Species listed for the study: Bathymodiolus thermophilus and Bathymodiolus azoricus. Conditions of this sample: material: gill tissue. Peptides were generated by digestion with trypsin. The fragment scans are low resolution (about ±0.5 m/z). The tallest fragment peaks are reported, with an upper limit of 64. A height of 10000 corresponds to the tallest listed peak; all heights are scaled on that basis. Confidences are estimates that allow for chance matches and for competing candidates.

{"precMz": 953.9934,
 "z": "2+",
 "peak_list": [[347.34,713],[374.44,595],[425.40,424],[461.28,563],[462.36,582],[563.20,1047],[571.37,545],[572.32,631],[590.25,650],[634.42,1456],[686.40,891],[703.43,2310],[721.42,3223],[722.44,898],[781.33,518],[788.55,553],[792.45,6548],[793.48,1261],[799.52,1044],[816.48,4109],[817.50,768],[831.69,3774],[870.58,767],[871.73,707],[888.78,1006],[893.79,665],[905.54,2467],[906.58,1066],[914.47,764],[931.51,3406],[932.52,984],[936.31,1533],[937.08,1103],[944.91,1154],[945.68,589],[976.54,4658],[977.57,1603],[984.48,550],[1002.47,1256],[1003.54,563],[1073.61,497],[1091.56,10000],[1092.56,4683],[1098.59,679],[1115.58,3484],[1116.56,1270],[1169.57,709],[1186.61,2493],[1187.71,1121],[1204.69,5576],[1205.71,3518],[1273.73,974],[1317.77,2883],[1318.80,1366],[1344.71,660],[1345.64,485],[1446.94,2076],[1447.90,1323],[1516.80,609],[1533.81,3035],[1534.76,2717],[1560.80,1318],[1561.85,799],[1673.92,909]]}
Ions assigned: y3 +LSK 347.34, y4 +D 462.36, y5 +T 563.20, y6 +A 634.42, y7 +S 721.42, y8 +A 792.45, y9 +I 905.54, y10 +A 976.54, y11 +D 1091.56, y12 +I 1204.69, y13 +L 1317.77, y14 +E 1446.94, y15 +S 1533.81, y16++ +K 831.69, y17++ +N 888.78, b4 461.28, b5 +E 590.25, b6 +L 703.43, b7 +I 816.48, b8 +D 931.51, b9 +A 1002.47, b10 +I 1115.58, b11 +A 1186.61, b12 +S 1273.73, b13 +A 1344.71, b15 +TD 1560.80, b16 +L 1673.92, y11-H2O 1073.61, y15-NH3 1516.80, b5-H2O 572.32, b6-NH3 686.40, b7-NH3 799.52, b8-NH3 914.47, b9-H2O 984.48, b10-NH3 1098.59, b11-NH3 1169.57, a7 788.55, prec-H2O++ 944.91, y7 13C 722.44, y8 13C 793.48, b7 13C 817.50, y9 13C 906.58, b8 13C 932.52, y10 13C 977.57, b9 13C 1003.54, y11 13C 1092.56, b10 13C 1116.56, y12 13C 1205.71, y13 13C 1318.80, b13 13C 1345.64, y14 13C 1447.90, y15 13C 1534.76, b15 13C 1561.85
Assignment: MNKSELIDAIASATDLSK - near certain
Matched intensity: 92%
Cleavages seen: 16 of 17
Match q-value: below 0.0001
Order not fixed by the main ion series: S17-K18